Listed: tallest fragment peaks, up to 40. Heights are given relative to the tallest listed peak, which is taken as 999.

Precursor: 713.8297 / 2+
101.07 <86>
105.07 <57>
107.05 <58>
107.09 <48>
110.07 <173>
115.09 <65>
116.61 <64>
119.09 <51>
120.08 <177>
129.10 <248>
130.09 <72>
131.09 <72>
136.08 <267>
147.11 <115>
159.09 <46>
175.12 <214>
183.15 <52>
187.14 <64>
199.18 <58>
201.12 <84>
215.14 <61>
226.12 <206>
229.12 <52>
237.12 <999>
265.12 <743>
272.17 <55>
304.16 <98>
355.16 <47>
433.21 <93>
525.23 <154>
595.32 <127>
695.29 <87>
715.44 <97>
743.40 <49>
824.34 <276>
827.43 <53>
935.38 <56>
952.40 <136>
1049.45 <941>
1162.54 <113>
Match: TYLPQEFDEER (0.99)
Modified residues: none; Chemical formula: C63H91N15O23; Theoretical neutral mass: 1425.6412 Da; From protein: Nuclear factor NF-kappa-B p105 subunit (A0A6C0SMS8); Location: 321-331; Order taken from the database: T1-Y2, E6-D8
Fragment annotation:
  101.07 Imm-Q
  120.08 Imm-F
  136.08 Imm-Y
  175.12 y(1)
  226.12 internal PQ
  237.12 a(2)
  265.12 b(2)
  304.16 y(2)
  355.16 internal PQE
  433.21 y(3)
  525.23 y(8) 2+
  824.34 y(6)
  935.38 y(7)-NH3
  952.40 y(7)
  1049.45 y(8)
  1162.54 y(9)

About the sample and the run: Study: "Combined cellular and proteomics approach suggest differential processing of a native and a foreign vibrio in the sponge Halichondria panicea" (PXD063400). The sample was taken from Halichondria panicea. Sample conditions: material: dissociated sponge cells. For digestion, trypsin was used. Spectra were recorded on Q Exactive Plus using HCD fragmentation.